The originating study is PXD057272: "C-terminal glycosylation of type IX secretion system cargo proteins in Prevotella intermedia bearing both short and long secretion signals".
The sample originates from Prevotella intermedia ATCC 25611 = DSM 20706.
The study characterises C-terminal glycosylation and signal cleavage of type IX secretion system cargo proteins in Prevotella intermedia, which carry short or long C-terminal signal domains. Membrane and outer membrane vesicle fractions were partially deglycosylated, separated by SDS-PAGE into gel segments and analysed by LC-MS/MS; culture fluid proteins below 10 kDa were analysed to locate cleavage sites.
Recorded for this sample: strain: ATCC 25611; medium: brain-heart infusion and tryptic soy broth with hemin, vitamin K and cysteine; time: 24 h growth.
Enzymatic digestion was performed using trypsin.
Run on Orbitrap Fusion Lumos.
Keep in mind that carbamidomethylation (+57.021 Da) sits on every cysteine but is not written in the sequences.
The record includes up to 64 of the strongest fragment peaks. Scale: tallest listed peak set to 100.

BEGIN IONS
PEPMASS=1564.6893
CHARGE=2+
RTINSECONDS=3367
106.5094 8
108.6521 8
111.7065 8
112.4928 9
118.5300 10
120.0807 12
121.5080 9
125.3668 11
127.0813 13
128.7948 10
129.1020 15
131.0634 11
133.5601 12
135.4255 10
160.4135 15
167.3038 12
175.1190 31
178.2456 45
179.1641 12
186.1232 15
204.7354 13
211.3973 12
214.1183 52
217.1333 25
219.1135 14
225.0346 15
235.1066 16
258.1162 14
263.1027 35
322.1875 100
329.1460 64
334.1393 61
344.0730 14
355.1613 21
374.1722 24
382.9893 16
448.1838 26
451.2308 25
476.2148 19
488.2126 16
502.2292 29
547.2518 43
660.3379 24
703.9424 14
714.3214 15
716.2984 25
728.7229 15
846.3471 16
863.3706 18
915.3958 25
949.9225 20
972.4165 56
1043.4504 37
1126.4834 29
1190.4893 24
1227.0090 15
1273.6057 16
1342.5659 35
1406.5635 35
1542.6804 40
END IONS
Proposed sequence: NVDFALPFENNNFSLTDM[Oxidation]AGSNNYDFR
Match probability: 0.99
Alternatives: none
PTMs: oxidation on M18 | Elemental formula: C137H194N36O47S | Calculated mass: 3127.3618 Da | Bonds covered: 13 of 26 | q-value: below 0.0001 | Observed mass: 3127.364 Da | Stretches of unproven order: N1-V2, P7-L15, T16-D17, S21-N22, N23-D25
Labelled peaks:
  175.1190 y1 +R
  322.1875 y2 +F
  714.3214 y5 +NYD
  915.3958 y7 +SN
  972.4165 y8 +G
  1043.4504 y9 +A
  1190.4893 y10 +M[Oxidation]
  1406.5635 y12 +TD
  214.1183 b2 +NV
  329.1460 b3 +D
  476.2148 b4 +F
  547.2518 b5 +A
  660.3379 b6 +L
  1342.5659 y12-CH4SO
  1542.6804 y14-CH4SO
  186.1232 a2
  334.1393 DFA internal
  374.1722 PFE internal
  488.2126 PFEN internal
  716.2984 PFENNN internal
  120.0807 F immonium